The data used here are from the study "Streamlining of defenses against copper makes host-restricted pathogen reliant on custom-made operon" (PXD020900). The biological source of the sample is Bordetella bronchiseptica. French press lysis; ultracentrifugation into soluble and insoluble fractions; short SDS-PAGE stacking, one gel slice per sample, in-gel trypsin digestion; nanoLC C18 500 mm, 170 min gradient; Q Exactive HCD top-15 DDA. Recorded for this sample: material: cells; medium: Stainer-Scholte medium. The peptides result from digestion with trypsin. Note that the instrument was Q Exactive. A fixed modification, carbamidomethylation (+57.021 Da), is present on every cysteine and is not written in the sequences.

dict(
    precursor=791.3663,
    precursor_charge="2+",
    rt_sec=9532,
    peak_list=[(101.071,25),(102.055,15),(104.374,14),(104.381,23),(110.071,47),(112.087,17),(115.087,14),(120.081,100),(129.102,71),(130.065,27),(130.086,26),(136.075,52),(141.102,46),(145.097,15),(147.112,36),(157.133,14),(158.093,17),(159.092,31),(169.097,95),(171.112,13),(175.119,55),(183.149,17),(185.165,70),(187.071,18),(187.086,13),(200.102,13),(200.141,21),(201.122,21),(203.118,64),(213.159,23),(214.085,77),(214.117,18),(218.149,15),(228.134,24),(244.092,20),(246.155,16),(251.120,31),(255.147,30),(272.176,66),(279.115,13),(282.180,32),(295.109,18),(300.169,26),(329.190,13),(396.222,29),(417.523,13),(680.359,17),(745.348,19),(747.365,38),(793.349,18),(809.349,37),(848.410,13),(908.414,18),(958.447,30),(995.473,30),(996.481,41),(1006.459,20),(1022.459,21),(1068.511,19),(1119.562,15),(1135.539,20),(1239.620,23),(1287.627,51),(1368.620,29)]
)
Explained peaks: immonium F (120.08), y1 (175.12), y7 (809.35), a2 (251.12), y9 (1022.46), y10 (1135.54), y7-CH4SO (745.35), y8 (908.41), y1-NH3 (158.09), immonium R-NH3 (112.09), y2 (246.16), immonium E (102.06), b2 (279.12), y3-CH4SO (329.19)
Sequences that fit:
- FMPALNVTEADM[+15.9949]AR, probability 0.90
Mods: oxidation on M12; Monoisotopic mass: 1580.7327 Da; Bonds covered: 7 of 13; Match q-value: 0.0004; Taxon: Bordetella bronchiseptica; Neutral mass: 1580.718 Da; Residues whose order the peaks leave open: F1-M2, P3-A4, T8-M12